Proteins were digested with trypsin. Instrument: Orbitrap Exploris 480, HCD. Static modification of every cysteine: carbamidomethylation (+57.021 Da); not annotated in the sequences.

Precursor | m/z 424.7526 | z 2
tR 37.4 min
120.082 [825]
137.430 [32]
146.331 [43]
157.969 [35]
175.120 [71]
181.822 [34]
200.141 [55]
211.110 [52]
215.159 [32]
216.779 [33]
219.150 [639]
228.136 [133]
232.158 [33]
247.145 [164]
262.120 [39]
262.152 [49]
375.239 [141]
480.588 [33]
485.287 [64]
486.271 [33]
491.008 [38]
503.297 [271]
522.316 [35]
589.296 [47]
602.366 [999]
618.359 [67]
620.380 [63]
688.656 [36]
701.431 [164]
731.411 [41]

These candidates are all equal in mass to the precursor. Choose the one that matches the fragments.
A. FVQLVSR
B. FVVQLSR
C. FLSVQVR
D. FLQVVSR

Answer: B
How many b and y ions match? 5 for A, 7 for B, 2 for C and 3 for D.

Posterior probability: 0.99
Fragment ions:
Imm-F 120.082
y1+ 175.120
internal VQ-CO 200.141
a2+ 219.150
internal VQ 228.136
b2+ 247.145
y2+ 262.152
y3+ 375.239
y4-H2O+ 485.287
y4-NH3+ 486.271
y4+ 503.297
y5+ 602.366
y6+ 701.431